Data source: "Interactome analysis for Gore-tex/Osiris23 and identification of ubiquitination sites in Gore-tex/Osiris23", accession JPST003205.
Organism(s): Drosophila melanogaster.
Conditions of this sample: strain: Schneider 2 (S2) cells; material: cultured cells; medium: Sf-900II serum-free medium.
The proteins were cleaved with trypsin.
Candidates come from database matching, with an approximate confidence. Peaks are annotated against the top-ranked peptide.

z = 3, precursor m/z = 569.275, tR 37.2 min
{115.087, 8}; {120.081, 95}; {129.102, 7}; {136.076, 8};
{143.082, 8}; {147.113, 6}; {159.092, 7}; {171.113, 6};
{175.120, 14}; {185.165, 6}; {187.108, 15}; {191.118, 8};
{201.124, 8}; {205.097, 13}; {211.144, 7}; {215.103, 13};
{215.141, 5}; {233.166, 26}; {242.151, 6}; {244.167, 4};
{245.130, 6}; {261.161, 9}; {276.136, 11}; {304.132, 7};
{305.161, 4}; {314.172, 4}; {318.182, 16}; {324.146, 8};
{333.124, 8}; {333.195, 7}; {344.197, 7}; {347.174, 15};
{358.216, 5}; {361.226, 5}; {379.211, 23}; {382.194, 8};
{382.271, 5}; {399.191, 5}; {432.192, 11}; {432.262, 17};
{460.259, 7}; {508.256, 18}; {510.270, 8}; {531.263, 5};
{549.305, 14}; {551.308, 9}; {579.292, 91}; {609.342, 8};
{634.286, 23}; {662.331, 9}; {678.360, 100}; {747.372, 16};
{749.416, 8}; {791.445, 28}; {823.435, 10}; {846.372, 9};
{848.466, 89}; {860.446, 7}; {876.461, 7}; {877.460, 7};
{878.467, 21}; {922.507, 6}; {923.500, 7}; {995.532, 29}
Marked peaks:
y1-H2O 129.102
y1 147.113
imm W 159.092
b3 333.124
y2 333.195
b4 432.192
b5 531.263
y5 634.286
y6 747.372
b8 846.372
y7 860.446
Suggested sequence: M[+15.9949]GQVVEADILGDEWK (prob. 90%)
Modifications: oxidation on M1; Share of listed intensity explained: 11%; Bond coverage: 8 of 14; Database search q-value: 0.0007; Stretches of unproven order: M1-Q3, E6-D8, G11-E13
Likely co-fragmented peptide: DVVDVVTSFR/2 at m/z 568.80, with y1 175.120, b2 215.103, b3 314.172, y4 510.270, y5 609.342, y7 823.435, y8 922.507